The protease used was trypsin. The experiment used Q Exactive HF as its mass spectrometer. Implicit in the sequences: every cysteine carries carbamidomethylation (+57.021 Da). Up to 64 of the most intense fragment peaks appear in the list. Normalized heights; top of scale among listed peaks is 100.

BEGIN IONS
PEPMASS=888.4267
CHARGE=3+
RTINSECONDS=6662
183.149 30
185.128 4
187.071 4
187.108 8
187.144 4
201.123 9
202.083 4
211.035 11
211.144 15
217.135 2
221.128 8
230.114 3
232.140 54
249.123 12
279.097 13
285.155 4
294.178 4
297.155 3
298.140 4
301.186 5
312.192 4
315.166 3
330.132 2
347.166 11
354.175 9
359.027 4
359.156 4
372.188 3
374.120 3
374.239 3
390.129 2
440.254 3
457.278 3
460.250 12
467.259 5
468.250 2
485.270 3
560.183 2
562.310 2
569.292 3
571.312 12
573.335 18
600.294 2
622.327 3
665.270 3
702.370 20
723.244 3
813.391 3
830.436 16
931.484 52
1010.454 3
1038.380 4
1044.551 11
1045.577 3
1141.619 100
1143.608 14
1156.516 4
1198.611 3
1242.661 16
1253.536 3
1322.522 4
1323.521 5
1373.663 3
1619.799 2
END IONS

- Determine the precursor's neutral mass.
  2662.258 Da, calculated as (m/z − 1.00728) × 3.

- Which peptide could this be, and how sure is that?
  AVNSLDEEGEYDVTPITQEIIDGR
Estimated probability: 0.99

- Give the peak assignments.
  m/z 183.149: PI-CO internal
m/z 187.071: EG internal
m/z 201.123: SL internal
m/z 202.083: NS internal
m/z 211.144: PI internal
m/z 230.114: TQ internal
m/z 232.140: y2
m/z 279.097: YD internal
m/z 285.155: b3
m/z 294.178: TPI-H2O internal
m/z 297.155: NSL-H2O internal
m/z 312.192: TPI internal
m/z 315.166: NSL internal
m/z 347.166: y3
m/z 354.175: b4-H2O
m/z 359.156: TQE internal
m/z 372.188: b4
m/z 374.120: DEE internal
m/z 457.278: a5
m/z 460.250: y4
m/z 467.259: b5-H2O
m/z 468.250: b5-NH3
m/z 485.270: b5
m/z 562.310: y10-H2O^2
m/z 569.292: PITQE internal
m/z 571.312: y10^2
m/z 573.335: y5
m/z 600.294: b6
m/z 702.370: y6
m/z 830.436: y7
m/z 931.484: y8
m/z 1044.551: y9
m/z 1141.619: y10
m/z 1242.661: y11
m/z 1322.522: b12
m/z 1323.521: b12 iso1
m/z 1619.799: y14

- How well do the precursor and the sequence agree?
  The error is -1.0 ppm relative to the theoretical m/z of 888.4276.

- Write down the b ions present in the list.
  b3, b4, b5, b6 and b12.

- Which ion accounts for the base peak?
  The peak at m/z 1141.619 is the ion y10, which here means the last 10 residues (PITQEIIDGR), charge 1+.

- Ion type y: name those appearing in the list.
  y2, y3, y4, y5, y6, y7, y8, y9, y10, y11 and y14.